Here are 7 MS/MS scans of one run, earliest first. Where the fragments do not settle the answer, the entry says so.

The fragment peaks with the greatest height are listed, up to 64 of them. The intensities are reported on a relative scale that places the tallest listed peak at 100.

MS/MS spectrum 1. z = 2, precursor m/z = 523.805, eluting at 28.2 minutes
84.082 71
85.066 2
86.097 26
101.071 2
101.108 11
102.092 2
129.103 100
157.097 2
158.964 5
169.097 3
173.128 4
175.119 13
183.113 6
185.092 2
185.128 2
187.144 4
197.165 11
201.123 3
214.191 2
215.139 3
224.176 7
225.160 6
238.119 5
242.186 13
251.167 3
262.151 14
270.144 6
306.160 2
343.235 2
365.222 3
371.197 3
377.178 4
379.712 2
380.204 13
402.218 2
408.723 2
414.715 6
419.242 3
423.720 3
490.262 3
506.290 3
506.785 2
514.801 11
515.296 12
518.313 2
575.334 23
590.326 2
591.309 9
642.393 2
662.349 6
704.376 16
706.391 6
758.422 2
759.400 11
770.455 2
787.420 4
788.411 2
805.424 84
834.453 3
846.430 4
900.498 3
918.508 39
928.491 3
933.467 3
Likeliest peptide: KLTEGVLMR
Posterior probability: 99%
Peak labels:
84.082 71 imm K-NH3
85.066 2 ?
86.097 26 imm L/I
101.071 2 ?
101.108 11 a1
102.092 2 ?
129.103 100 int GV-CO
157.097 2 int GV
158.964 5 ?
169.097 3 ?
173.128 4 ?
175.119 13 y1
183.113 6 ?
185.092 2 ?
185.128 2 ?
187.144 4 int LT-CO
197.165 11 ?
201.123 3 ?
214.191 2 a2
215.139 3 int LT
224.176 7 b2-H2O
225.160 6 b2-NH3
238.119 5 ?
242.186 13 b2
251.167 3 ?
262.151 14 ?
270.144 6 ?
306.160 2 y2
343.235 2 b3
365.222 3 ?
371.197 3 ?
377.178 4 ?
379.712 2 ?
380.204 13 ?
402.218 2 y3-NH3
408.723 2 ?
414.715 6 ?
419.242 3 y3
423.720 3 ?
490.262 3 ?
506.290 3 ?
506.785 2 ?
514.801 11 parent-H2O²⁺
515.296 12 parent-NH3²⁺
518.313 2 y4
575.334 23 y5
590.326 2 ?
591.309 9 ?
642.393 2 ?
662.349 6 ?
704.376 16 y6
706.391 6 ?
758.422 2 ?
759.400 11 ?
770.455 2 ?
787.420 4 y7-H2O
788.411 2 ?
805.424 84 y7
834.453 3 ?
846.430 4 ?
900.498 3 y8-H2O
918.508 39 y8
928.491 3 ?
933.467 3 ?

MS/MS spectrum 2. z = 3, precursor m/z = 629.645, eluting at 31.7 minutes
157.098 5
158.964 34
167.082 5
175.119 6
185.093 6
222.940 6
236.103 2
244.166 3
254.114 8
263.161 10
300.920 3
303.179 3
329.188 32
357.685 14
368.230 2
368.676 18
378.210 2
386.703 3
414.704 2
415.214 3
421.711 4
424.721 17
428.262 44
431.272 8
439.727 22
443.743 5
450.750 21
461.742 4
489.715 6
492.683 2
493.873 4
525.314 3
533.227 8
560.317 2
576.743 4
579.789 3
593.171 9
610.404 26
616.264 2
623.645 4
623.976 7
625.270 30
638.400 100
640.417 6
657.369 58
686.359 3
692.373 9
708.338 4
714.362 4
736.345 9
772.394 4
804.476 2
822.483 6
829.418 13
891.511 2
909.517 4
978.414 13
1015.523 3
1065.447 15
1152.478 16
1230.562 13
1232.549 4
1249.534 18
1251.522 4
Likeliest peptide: RLSAPLPSSC[+45.9877]GDPEKQR
Posterior probability: 90%
Peak labels:
157.098 5 int PS-CO
158.964 34 ?
167.082 5 int PS-H2O
175.119 6 y1
185.093 6 int PS
222.940 6 ?
236.103 2 ?
244.166 3 ?
254.114 8 ?
263.161 10 b5²⁺
300.920 3 ?
303.179 3 y2
329.188 32 y5²⁺
357.685 14 ?
368.230 2 b7²⁺
368.676 18 ?
378.210 2 ?
386.703 3 y6²⁺
414.704 2 ?
415.214 3 y7²⁺
421.711 4 ?
424.721 17 ?
428.262 44 b4
431.272 8 y3
439.727 22 ?
443.743 5 ?
450.750 21 ?
461.742 4 ?
489.715 6 y8²⁺
492.683 2 ?
493.873 4 ?
525.314 3 b5
533.227 8 y9²⁺
560.317 2 y4
576.743 4 y10²⁺
579.789 3 ?
593.171 9 int PSSC[+45.9877]GD
610.404 26 a6
616.264 2 y11-H2O²⁺
623.645 4 parent-H2O³⁺
623.976 7 parent-NH3³⁺
625.270 30 y11²⁺
638.400 100 b6
640.417 6 ?
657.369 58 y5
686.359 3 ?
692.373 9 ?
708.338 4 ?
714.362 4 ?
736.345 9 ?
772.394 4 y6
804.476 2 b8-H2O
822.483 6 b8
829.418 13 y7
891.511 2 b9-H2O
909.517 4 b9
978.414 13 y8
1015.523 3 ?
1065.447 15 y9
1152.478 16 y10
1230.562 13 b12
1232.549 4 ?
1249.534 18 y11
1251.522 4 ?

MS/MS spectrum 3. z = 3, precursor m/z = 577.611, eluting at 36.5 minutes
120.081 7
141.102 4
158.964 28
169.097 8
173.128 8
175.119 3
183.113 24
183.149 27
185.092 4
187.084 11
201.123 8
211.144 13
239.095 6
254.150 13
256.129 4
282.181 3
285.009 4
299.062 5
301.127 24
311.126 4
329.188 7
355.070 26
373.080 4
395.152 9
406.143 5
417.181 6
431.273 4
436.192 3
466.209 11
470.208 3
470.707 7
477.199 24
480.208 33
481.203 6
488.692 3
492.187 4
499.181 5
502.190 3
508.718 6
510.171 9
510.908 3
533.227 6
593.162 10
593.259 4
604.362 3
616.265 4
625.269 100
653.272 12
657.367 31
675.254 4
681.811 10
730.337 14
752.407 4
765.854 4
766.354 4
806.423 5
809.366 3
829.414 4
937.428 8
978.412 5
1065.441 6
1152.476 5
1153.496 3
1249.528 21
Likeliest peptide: LSAPLPSSC[+45.9877]GDPEKQR
Posterior probability: 90%
Peak labels:
120.081 7 ?
141.102 4 int AP-CO
158.964 28 ?
169.097 8 int AP
173.128 8 a2
175.119 3 y1
183.113 24 b2-H2O
183.149 27 int PL-CO
185.092 4 int PS
187.084 11 ?
201.123 8 b2
211.144 13 int PL
239.095 6 ?
254.150 13 b3-H2O
256.129 4 int SAP
282.181 3 int APL
285.009 4 ?
299.062 5 ?
301.127 24 ?
311.126 4 ?
329.188 7 y5²⁺
355.070 26 ?
373.080 4 ?
395.152 9 ?
406.143 5 ?
417.181 6 ?
431.273 4 y3
436.192 3 ?
466.209 11 ?
470.208 3 ?
470.707 7 ?
477.199 24 ?
480.208 33 ?
481.203 6 ?
488.692 3 ?
492.187 4 ?
499.181 5 ?
502.190 3 ?
508.718 6 ?
510.171 9 ?
510.908 3 y14³⁺
533.227 6 y9²⁺
593.162 10 ?
593.259 4 ?
604.362 3 ?
616.265 4 y11-H2O²⁺
625.269 100 y11²⁺
653.272 12 ?
657.367 31 y5
675.254 4 ?
681.811 10 y12²⁺
730.337 14 y13²⁺
752.407 4 ?
765.854 4 y14²⁺
766.354 4 y14²⁺+i
806.423 5 ?
809.366 3 y15²⁺
829.414 4 y7
937.428 8 ?
978.412 5 y8
1065.441 6 y9
1152.476 5 y10
1153.496 3 b12-H2O
1249.528 21 y11

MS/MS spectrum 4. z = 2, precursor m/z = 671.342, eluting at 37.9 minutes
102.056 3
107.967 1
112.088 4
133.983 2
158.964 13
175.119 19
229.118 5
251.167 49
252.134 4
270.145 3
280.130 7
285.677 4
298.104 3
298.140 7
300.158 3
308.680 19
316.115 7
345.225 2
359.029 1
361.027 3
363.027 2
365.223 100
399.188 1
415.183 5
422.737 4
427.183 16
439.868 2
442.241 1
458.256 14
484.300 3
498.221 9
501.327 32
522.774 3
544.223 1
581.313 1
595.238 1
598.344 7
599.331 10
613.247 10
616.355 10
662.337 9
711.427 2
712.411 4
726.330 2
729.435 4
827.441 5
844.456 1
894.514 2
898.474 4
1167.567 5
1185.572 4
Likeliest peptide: none found

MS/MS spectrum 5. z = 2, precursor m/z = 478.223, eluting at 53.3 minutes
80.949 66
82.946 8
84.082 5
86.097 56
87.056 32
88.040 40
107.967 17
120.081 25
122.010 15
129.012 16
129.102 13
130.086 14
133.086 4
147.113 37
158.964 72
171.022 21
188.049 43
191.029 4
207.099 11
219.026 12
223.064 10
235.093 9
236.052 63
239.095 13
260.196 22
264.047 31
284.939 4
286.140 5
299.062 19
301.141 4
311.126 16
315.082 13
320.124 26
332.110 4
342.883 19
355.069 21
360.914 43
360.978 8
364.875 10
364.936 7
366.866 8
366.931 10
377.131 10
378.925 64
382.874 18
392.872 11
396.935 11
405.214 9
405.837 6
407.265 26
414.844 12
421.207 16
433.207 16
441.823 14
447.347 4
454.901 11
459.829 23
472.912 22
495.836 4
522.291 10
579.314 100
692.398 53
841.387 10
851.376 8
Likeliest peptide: NC[+45.9877]IGDFLK
Posterior probability: 90%
Peak labels:
80.949 66 ?
82.946 8 ?
84.082 5 imm K-NH3
86.097 56 imm L/I
87.056 32 a1
88.040 40 imm D
107.967 17 ?
120.081 25 imm F
122.010 15 ?
129.012 16 ?
129.102 13 y1-H2O
130.086 14 y1-NH3
133.086 4 ?
147.113 37 y1
158.964 72 ?
171.022 21 ?
188.049 43 ?
191.029 4 ?
207.099 11 ?
219.026 12 ?
223.064 10 ?
235.093 9 ?
236.052 63 a2
239.095 13 ?
260.196 22 y2
264.047 31 b2
284.939 4 ?
286.140 5 int IGD
299.062 19 ?
301.141 4 ?
311.126 16 ?
315.082 13 ?
320.124 26 int GDF
332.110 4 ?
342.883 19 ?
355.069 21 ?
360.914 43 ?
360.978 8 ?
364.875 10 ?
364.936 7 ?
366.866 8 ?
366.931 10 ?
377.131 10 b3
378.925 64 ?
382.874 18 ?
392.872 11 ?
396.935 11 ?
405.214 9 ?
405.837 6 ?
407.265 26 y3
414.844 12 ?
421.207 16 ?
433.207 16 int IGDF
441.823 14 ?
447.347 4 ?
454.901 11 ?
459.829 23 ?
472.912 22 ?
495.836 4 ?
522.291 10 y4
579.314 100 y5
692.398 53 y6
841.387 10 y7
851.376 8 ?

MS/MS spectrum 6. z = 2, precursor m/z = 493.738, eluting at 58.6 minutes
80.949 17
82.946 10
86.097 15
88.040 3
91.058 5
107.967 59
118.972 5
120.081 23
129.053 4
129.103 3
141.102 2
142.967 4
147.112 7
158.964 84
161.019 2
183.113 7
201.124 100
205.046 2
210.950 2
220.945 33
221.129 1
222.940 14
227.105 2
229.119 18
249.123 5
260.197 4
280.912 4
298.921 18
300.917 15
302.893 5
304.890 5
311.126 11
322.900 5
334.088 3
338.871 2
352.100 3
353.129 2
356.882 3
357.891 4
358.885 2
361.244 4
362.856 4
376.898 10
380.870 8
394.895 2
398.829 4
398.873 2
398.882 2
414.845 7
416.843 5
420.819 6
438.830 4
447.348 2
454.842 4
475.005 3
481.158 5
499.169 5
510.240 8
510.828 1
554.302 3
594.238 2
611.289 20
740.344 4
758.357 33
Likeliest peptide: DLFTC[+45.9877]TIK
Posterior probability: 90%
Peak labels:
80.949 17 ?
82.946 10 ?
86.097 15 imm L/I
88.040 3 a1
91.058 5 ?
107.967 59 ?
118.972 5 ?
120.081 23 imm F
129.053 4 ?
129.103 3 y1-H2O
141.102 2 ?
142.967 4 ?
147.112 7 y1
158.964 84 ?
161.019 2 ?
183.113 7 ?
201.124 100 a2
205.046 2 ?
210.950 2 ?
220.945 33 ?
221.129 1 ?
222.940 14 ?
227.105 2 ?
229.119 18 b2
249.123 5 ?
260.197 4 y2
280.912 4 ?
298.921 18 ?
300.917 15 ?
302.893 5 ?
304.890 5 ?
311.126 11 ?
322.900 5 ?
334.088 3 int TC[+45.9877]T-H2O
338.871 2 ?
352.100 3 int TC[+45.9877]T
353.129 2 ?
356.882 3 ?
357.891 4 ?
358.885 2 ?
361.244 4 y3
362.856 4 ?
376.898 10 ?
380.870 8 ?
394.895 2 ?
398.829 4 ?
398.873 2 ?
398.882 2 ?
414.845 7 ?
416.843 5 ?
420.819 6 ?
438.830 4 ?
447.348 2 ?
454.842 4 ?
475.005 3 ?
481.158 5 ?
499.169 5 int FTC[+45.9877]T
510.240 8 y4
510.828 1 ?
554.302 3 ?
594.238 2 ?
611.289 20 y5
740.344 4 y6-H2O
758.357 33 y6

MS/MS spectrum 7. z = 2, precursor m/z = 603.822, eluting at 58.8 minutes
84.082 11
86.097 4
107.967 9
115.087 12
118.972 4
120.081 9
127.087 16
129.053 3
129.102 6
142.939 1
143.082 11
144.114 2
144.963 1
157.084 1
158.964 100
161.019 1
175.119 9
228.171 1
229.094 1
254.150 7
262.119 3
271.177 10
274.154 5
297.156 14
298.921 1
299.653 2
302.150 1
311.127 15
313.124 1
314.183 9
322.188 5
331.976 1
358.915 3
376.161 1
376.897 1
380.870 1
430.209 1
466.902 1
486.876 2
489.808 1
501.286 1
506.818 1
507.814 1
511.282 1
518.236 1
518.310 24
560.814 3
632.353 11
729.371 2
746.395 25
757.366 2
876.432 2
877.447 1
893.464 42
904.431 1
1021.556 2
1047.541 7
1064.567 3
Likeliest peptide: unidentified

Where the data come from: Source organism: Homo sapiens. Conditions of this sample: strain: HEK293T; material: cells; extract: GST-linear TUBE pulldown, in-gel tryptic digest. Protease: trypsin. Fragmentation by HCD; spectra measured on Q Exactive.